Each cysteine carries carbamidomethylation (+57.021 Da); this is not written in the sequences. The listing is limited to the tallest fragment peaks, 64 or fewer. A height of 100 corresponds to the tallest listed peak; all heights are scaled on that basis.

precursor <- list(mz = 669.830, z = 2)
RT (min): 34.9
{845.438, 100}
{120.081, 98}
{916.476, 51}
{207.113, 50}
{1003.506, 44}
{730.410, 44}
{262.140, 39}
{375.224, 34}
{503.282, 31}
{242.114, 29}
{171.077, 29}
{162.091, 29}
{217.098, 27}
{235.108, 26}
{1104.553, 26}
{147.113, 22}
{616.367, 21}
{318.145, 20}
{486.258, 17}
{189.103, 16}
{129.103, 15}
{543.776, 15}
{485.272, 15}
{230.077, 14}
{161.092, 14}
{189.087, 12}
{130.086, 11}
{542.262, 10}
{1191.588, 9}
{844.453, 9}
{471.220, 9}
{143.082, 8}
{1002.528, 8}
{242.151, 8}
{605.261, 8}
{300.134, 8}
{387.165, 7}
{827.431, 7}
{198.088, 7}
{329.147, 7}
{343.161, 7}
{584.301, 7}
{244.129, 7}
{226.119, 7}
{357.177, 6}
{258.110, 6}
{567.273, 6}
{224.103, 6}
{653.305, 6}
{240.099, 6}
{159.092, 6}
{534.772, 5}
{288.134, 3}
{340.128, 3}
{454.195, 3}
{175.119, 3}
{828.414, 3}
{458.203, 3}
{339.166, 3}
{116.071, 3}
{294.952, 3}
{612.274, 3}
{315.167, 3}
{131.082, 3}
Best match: FSTSAN(deam)NIQIDK
Estimated confidence: 95%
PTMs: deamidation on N6; Formula: C57H91N15O22; Theoretical neutral mass: 1337.6463 Da; Bonds covered: 11 of 11; Organism: Homo sapiens
Assignments:
m/z 120.081: F immonium
m/z 129.103: y1-H2O
m/z 130.086: y1-NH3
m/z 147.113: y1
m/z 161.092: int ST-CO
m/z 171.077: int ST-H2O
m/z 189.087: int ST
m/z 207.113: a2
m/z 217.098: b2-H2O
m/z 230.077: int N(deam)N
m/z 235.108: b2
m/z 242.151: int IQ
m/z 244.129: y2-H2O
m/z 262.140: y2
m/z 318.145: b3-H2O
m/z 343.161: int N(deam)NI
m/z 357.177: int QID
m/z 375.224: y3
m/z 471.220: int N(deam)NIQ
m/z 485.272: y4-H2O
m/z 486.258: y4-NH3
m/z 503.282: y4
m/z 543.776: y10-H2O^2
m/z 616.367: y5
m/z 730.410: y6
m/z 827.431: y7-H2O
m/z 828.414: y7-NH3
m/z 845.438: y7
m/z 916.476: y8
m/z 1003.506: y9
m/z 1104.553: y10
m/z 1191.588: y11

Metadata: The sample derives from Homo sapiens. Fragmented by HCD.